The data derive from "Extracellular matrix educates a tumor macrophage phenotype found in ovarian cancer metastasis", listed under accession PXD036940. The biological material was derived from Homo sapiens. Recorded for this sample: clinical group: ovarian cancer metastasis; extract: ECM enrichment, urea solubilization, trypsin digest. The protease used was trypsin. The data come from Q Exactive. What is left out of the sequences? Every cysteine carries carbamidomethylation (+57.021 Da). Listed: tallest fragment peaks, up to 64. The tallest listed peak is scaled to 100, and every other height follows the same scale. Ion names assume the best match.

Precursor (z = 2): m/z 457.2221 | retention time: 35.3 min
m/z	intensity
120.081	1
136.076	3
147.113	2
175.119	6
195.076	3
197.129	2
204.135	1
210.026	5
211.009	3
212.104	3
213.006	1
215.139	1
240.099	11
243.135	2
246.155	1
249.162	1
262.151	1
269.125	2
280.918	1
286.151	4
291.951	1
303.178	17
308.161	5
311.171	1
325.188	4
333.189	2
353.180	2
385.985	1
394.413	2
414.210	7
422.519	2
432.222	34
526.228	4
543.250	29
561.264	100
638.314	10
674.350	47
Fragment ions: y(1) +R = 175.119; y(2) +Q = 303.178; y(3) +E = 432.222; y(4) +E = 561.264; y(5) +I = 674.350; b(2) +(-17.03)-QQ = 240.099; b(3) +I = 353.180; y(2)-NH3 = 286.151; y(3)-H2O = 414.210; y(4)-H2O = 543.250; a(2) = 212.104; a(3) = 325.188; int IE-CO = 215.139; int IE = 243.135
Assignment: (-17.03)-QQIEEQR - 98%
Modifications: cyclisation to pyroglutamate on the N-terminus
Calculated monoisotopic mass: 912.4301 Da
Precursor mass error: -0.5 ppm
Bonds covered: 5 of 6
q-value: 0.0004
Observed mass: 912.430 Da